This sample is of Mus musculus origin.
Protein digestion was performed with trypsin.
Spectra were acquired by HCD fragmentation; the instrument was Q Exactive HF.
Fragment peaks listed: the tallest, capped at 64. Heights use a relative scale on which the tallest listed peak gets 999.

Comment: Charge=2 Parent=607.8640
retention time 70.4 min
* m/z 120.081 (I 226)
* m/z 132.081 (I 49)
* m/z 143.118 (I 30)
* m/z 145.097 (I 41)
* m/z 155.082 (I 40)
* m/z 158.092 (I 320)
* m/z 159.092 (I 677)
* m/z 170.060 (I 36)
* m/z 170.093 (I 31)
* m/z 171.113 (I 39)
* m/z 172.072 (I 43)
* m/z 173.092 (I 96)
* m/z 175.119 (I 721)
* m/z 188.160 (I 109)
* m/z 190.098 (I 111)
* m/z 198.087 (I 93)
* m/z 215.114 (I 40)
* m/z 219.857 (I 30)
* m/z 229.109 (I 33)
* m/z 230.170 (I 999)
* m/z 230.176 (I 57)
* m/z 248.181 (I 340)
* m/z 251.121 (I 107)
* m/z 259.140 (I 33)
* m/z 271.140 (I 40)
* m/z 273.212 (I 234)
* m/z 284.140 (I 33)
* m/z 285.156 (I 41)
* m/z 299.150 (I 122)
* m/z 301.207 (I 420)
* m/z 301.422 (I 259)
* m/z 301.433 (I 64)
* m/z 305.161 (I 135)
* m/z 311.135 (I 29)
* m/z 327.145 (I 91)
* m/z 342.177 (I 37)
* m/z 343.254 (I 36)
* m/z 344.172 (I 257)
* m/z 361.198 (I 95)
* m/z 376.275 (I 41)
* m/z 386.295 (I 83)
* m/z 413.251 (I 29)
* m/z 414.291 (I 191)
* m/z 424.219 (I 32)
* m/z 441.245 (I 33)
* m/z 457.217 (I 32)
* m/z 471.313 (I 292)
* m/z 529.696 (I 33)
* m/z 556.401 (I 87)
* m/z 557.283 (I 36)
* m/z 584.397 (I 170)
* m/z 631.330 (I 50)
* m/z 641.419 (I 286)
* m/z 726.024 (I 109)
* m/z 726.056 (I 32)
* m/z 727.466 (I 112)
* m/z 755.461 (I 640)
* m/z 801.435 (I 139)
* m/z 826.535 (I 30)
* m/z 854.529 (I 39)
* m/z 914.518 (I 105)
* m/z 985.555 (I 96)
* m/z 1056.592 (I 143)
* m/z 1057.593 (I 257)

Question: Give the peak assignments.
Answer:
* 175.119 = y1
* 361.198 = y2
* 631.330 = y5
* 801.435 = y7
* 914.518 = y8
* 301.207 = b1
* 414.291 = b2
* 471.313 = b3
* 584.397 = b4
* 641.419 = b5
* 755.461 = b6
* 854.529 = b7
* 158.092 = y1-NH3
* 344.172 = y2-NH3
* 557.283 = y4-NH3
* 273.212 = a1
* 386.295 = a2
* 556.401 = a4
* 727.466 = a6
* 826.535 = a7
* 143.118 = internal-IG-CO
* 171.113 = internal-IG
* 172.072 = internal-GN
* 271.140 = internal-GNV
* 285.156 = internal-LGN
* 342.177 = internal-GLGN
* 457.217 = internal-GNVW
* 159.092 = W immonium
* 230.170 = intact tag

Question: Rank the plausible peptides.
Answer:
1. (+229.16)-AIGLGNVWR - almost certain

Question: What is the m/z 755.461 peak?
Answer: The peak at m/z 755.461 comes from b6, that is, the first 6 residues (AIGLGN), charge 1+.

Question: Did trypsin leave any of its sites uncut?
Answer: Zero.